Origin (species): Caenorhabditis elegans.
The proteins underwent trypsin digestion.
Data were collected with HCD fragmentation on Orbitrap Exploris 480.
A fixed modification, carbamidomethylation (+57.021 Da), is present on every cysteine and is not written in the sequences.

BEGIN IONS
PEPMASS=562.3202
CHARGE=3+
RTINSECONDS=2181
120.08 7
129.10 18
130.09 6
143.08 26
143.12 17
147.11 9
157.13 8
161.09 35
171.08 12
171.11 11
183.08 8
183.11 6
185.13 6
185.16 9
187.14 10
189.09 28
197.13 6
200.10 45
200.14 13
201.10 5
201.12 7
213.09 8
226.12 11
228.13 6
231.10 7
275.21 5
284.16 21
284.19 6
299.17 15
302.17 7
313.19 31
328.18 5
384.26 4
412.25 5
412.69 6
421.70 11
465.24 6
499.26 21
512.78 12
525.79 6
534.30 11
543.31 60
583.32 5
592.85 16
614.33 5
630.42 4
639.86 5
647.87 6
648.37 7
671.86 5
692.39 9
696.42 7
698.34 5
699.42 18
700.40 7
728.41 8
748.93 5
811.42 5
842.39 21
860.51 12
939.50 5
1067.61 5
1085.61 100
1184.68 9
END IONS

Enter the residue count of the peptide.
The peptide has 15 residues.

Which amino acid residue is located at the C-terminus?
Lysine [K].

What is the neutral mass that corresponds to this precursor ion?
Neutral mass: 1683.939 Da; formula: (m/z − 1.00728) × 3.

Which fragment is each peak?
1085.61 = y9 | 543.31 = y9++ | 200.10 = int AQ | 161.09 = a2 | 313.19 = int LAQ | 189.09 = b2 | 284.16 = b3-H2O | 129.10 = y1-H2O | 592.85 = y10++ | 299.17 = int AQV | 200.14 = int QV-CO | 171.08 = b2-H2O | 860.51 = y7 | 226.12 = int PQ | 534.30 = y9-H2O++ | 1184.68 = y10 | 692.39 = y12++ | 147.11 = y1 | 157.13 = int LA-CO | 213.09 = int TE-H2O | 231.10 = int TE | 648.37 = y11-NH3++ | 302.17 = b3 | 185.13 = int LA | 130.09 = y1-NH3 | 197.13 = int VP | 647.87 = y11-H2O++ | 228.13 = int QV | 1067.61 = y9-H2O | 275.21 = y2 | 748.93 = y13++ | 412.25 = int LAQV | 630.42 = y5

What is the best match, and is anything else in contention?
* STLAQVPQTEELLKK - 0.99

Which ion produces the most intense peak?
m/z 1085.61 corresponds to y9, i.e. the last 9 residues (PQTEELLKK), charge 1+.

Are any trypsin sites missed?
1 missed, following K14.